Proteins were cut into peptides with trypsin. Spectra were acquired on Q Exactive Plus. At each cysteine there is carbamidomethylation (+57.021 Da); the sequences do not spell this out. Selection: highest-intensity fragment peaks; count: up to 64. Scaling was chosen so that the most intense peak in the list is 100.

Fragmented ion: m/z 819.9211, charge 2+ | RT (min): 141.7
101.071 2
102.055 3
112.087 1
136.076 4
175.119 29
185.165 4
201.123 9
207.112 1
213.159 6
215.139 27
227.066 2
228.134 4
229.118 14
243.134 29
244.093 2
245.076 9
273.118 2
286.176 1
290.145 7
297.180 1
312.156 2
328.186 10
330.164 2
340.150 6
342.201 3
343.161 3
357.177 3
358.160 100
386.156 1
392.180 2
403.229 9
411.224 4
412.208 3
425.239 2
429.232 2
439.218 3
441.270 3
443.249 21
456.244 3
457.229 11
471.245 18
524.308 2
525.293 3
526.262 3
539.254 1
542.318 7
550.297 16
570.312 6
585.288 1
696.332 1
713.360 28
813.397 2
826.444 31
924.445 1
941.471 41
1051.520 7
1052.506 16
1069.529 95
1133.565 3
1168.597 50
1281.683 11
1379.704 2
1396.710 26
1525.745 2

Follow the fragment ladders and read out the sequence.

The precursor appears at m/z 819.9211 with charge 2+; its neutral mass is 1637.828 Da.

y series, C-terminal end first, starting from the mass of water plus a proton (19.018):
y1 175.119: +156.101 = R
y2 290.145: +115.026 = D
y3 403.229: +113.084 = L/I
y4 550.297: +147.068 = F
y5 713.360: +163.063 = Y
y6 826.444: +113.084 = L/I
y7 941.471: +115.027 = D
y8 1069.529: +128.058 = Q
y9 1168.597: +99.068 = V
y10 1281.683: +113.086 = L/I
y11 1396.710: +115.027 = D
y12 1525.745: +129.035 = E
Last y ion to MH+: 113.09 = L/I

b ladder as read from the N-terminus, with a proton (1.007) as the base:
b2 243.134: +242.127 = a gap consistent with E + L/I, or K + N
b3 358.160: +115.026 = D
b4 471.245: +113.085 = L/I
b5 570.312: +99.067 = V
b7 813.397: +243.085 = a gap consistent with D + Q, or E + N, or G + W

So the match is LEDLVQDIYFLDR, and its mass works out to 1637.830 Da. Note that the steps do not separate L from I.

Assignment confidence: 99%
Peak identities:
| m/z | ion |
|---|---|
| 101.071 | imm. Q |
| 102.055 | imm. E |
| 112.087 | imm. R-NH3 |
| 136.076 | imm. Y |
| 175.119 | y1 |
| 185.165 | internal LV-CO |
| 201.123 | internal DL-CO |
| 213.159 | internal LV |
| 215.139 | a2 |
| 227.066 | internal ED-H2O |
| 228.134 | internal VQ |
| 229.118 | internal DL |
| 243.134 | b2 |
| 244.093 | internal QD |
| 245.076 | internal ED |
| 273.118 | y2-NH3 |
| 290.145 | y2 |
| 328.186 | internal DLV |
| 330.164 | a3 |
| 340.150 | b3-H2O |
| 343.161 | internal VQD |
| 357.177 | internal QDI |
| 358.160 | b3 |
| 392.180 | internal DIY |
| 403.229 | y3 |
| 443.249 | a4 |
| 456.244 | internal DLVQ |
| 457.229 | internal EDLV |
| 471.245 | b4 |
| 526.262 | y8-H2O++ |
| 542.318 | a5 |
| 550.297 | y4 |
| 570.312 | b5 |
| 696.332 | y5-NH3 |
| 713.360 | y5 |
| 813.397 | b7 |
| 826.444 | y6 |
| 924.445 | y7-NH3 |
| 941.471 | y7 |
| 1051.520 | y8-H2O |
| 1052.506 | y8-NH3 |
| 1069.529 | y8 |
| 1168.597 | y9 |
| 1281.683 | y10 |
| 1396.710 | y11 |
| 1525.745 | y12 |